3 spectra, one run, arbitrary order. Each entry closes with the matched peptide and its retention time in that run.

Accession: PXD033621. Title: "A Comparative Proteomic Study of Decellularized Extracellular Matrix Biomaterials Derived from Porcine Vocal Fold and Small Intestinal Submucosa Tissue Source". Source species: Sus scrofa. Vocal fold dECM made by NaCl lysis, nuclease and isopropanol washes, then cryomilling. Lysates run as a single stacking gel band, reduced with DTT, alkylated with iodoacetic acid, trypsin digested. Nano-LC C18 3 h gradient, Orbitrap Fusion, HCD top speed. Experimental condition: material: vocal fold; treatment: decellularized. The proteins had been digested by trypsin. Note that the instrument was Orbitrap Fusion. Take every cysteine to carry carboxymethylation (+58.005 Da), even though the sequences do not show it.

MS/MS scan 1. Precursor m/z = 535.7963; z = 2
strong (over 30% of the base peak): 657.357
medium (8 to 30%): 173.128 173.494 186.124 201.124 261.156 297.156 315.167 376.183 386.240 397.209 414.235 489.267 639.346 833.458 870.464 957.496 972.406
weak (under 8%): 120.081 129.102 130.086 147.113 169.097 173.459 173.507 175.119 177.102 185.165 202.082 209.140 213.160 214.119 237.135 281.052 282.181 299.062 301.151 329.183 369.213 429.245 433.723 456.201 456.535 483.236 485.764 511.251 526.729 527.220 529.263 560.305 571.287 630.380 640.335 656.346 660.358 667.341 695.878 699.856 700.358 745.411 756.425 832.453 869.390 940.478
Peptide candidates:
1. ISNVPAIN(+0.98)NK 95%
Peak labels: 147.11 [y1]; 261.16 [y2]; 376.18 [y3]; 489.27 [y4]; 560.31 [y5]; 657.36 [y6]; 329.18 [y6^2]; 756.43 [y7]; 870.46 [y8]; 957.50 [y9]; 201.12 [b2]; 315.17 [b3]; 414.24 [b4]; 129.10 [y1-H2O]; 130.09 [y1-NH3]; 640.34 [y6-NH3]; 940.48 [y9-NH3]; 297.16 [b3-H2O]; 397.21 [b4-NH3]; 173.13 [a2]; 386.24 [a4]; 169.10 [int PA]; 186.12 [int NV-CO]; 202.08 [int SN]; 214.12 [int NV]; 282.18 [int PAI]; 301.15 [int SNV]; 511.25 [int PAIN(+0.98)N]
Elution time: 30.6 minutes

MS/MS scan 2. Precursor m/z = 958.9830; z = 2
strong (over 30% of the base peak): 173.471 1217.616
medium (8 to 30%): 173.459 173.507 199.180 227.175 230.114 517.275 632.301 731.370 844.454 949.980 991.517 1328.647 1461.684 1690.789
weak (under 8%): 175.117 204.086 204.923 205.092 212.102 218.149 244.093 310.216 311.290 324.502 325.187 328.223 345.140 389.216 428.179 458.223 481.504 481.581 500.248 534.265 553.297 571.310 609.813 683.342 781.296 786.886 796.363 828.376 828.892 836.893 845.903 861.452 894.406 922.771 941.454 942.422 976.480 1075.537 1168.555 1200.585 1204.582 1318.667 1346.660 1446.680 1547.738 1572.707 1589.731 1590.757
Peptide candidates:
1. ILTQDT(+27.99)PEFLVDQGNAK 90%
Peak labels: 218.15 [y2]; 389.22 [y4]; 517.28 [y5]; 632.30 [y6]; 731.37 [y7]; 844.45 [y8]; 991.52 [y9]; 1217.62 [y11]; 1346.66 [y12]; 1461.68 [y13]; 1589.73 [y14]; 1690.79 [y15]; 845.90 [y15^2]; 227.18 [b2]; 328.22 [b3]; 571.31 [b5]; 500.25 [y5-NH3]; 1200.59 [y11-NH3]; 1328.65 [y12-H2O]; 1572.71 [y14-NH3]; 836.89 [y15-H2O^2]; 310.22 [b3-H2O]; 553.30 [b5-H2O]; 199.18 [a2]; 949.98 [prec-H2O^2]; 212.10 [int TQ-H2O]; 230.11 [int TQ]; 244.09 [int QD]; 345.14 [int TQD]; 458.22 [int LTQD]
Elution time: 83.8 minutes

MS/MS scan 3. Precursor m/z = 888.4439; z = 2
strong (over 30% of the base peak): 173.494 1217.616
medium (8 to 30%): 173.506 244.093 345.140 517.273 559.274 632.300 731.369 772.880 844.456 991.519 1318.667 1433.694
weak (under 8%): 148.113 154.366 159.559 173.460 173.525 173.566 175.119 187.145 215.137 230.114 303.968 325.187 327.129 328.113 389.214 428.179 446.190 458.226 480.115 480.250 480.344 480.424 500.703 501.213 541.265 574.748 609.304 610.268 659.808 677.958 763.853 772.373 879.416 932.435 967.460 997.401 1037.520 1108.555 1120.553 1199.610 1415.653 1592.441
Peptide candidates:
1. LTQDTPEFLVDQGNAK 99%
Peak labels: 389.21 [y4]; 517.27 [y5]; 632.30 [y6]; 731.37 [y7]; 844.46 [y8]; 991.52 [y9]; 1120.55 [y10]; 1217.62 [y11]; 609.30 [y11^2]; 1318.67 [y12]; 1433.69 [y13]; 215.14 [b2]; 458.23 [b4]; 559.27 [b5]; 932.44 [b8]; 1199.61 [y11-H2O]; 772.37 [y14-H2O^2]; 325.19 [b3-H2O]; 541.27 [b5-H2O]; 187.15 [a2]; 230.11 [int TQ]; 244.09 [int QD]; 327.13 [int TQD-H2O]; 345.14 [int TQD]; 446.19 [int TQDT]; 772.88 [y14-H2O^2+i]
Elution time: 65.3 minutes